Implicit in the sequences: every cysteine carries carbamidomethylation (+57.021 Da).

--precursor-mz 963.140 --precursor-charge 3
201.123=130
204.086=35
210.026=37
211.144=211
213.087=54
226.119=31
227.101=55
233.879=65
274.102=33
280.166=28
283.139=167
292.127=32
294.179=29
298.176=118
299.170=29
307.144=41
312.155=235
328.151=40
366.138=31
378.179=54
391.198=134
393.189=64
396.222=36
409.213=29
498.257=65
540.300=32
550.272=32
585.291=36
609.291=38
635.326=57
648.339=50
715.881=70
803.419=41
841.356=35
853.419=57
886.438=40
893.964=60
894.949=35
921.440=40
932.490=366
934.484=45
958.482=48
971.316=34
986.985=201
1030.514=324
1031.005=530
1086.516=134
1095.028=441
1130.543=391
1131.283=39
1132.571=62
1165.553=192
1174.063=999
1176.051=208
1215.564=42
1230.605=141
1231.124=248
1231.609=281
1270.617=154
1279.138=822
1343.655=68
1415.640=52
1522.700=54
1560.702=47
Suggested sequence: VTEPISAESGEQVERVNEPSILEMSR picked at isotope +1
Certainty: strong, 90%
PTMs: none
Formula: C120H200N34O46S
Theoretical neutral mass: 2885.4077 Da
Bonds covered: 14 of 25
Source protein: Apolipoprotein L1 (APOL1, O14791)
Observed mass: 2886.398 Da (M+1 peak)
What each peak is:
201.123  b(2)
211.144  int PI
227.101  int EP
274.102  int ESG
280.166  int PIS-18
298.176  int PIS
312.155  b(3)-18
328.151  int TEP
393.189  y(3)
409.213  b(4)-18
498.257  int PISAE
540.300  b(5)
585.291  int PISAES
635.326  y(5)
715.881  y(12)^2
893.964  y(15)^2
932.490  y(8)
958.482  y(16)^2
986.985  y(17)^2
1030.514  y(18)^2
1086.516  y(19)-17^2
1095.028  y(19)^2
1130.543  y(20)^2
1165.553  y(21)-17^2
1174.063  y(21)^2
1230.605  y(22)^2
1270.617  y(23)-17^2
1279.138  y(23)^2
1343.655  y(24)^2

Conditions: Sample origin: Homo sapiens. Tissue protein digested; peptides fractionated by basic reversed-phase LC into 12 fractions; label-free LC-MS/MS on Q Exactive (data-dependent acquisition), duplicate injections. Recorded for this sample: material: lung tissue; clinical group: lung squamous cell carcinoma tumor; method: label-free LC-MS/MS, Q Exactive, basic reversed-phase fractionation; fraction: bRPLC fraction 08. The proteins underwent trypsin digestion. The fragments were produced by HCD.